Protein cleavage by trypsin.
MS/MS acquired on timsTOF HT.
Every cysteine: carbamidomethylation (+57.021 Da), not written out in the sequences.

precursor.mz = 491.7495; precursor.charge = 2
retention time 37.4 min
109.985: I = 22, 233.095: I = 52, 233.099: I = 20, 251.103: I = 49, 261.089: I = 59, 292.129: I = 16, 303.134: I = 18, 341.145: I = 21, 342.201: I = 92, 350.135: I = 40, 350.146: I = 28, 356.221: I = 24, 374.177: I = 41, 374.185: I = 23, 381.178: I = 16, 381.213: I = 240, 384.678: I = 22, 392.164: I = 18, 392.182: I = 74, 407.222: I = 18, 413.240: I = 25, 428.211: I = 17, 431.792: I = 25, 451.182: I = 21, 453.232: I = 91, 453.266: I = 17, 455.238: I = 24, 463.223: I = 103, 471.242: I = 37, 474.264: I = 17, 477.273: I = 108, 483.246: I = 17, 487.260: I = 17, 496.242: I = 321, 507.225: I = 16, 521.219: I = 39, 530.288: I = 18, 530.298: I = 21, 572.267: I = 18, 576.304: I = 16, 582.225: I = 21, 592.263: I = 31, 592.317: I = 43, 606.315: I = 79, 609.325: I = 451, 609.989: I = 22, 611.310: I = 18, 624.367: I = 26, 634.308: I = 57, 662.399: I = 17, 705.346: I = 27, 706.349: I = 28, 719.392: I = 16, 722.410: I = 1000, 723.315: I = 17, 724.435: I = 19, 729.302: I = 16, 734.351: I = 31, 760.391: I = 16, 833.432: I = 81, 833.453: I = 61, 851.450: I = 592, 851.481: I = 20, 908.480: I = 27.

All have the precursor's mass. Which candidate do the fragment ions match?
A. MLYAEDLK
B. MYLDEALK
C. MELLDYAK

Answer: C, MELLDYAK. Count the b and y ions that match: 2 for A, 2 for B and 8 for C.

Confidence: 99%
Explained peaks: 381.213 y3, 496.242 y4, 609.325 y5, 722.410 y6, 851.450 y7, 261.089 b2, 374.177 b3, 487.260 b4, 833.432 y7-H2O, 233.095 a2, 342.201 internal LLD, 350.135 internal DYA, 356.221 internal ELL, 392.182 internal LDY, 463.223 internal LDYA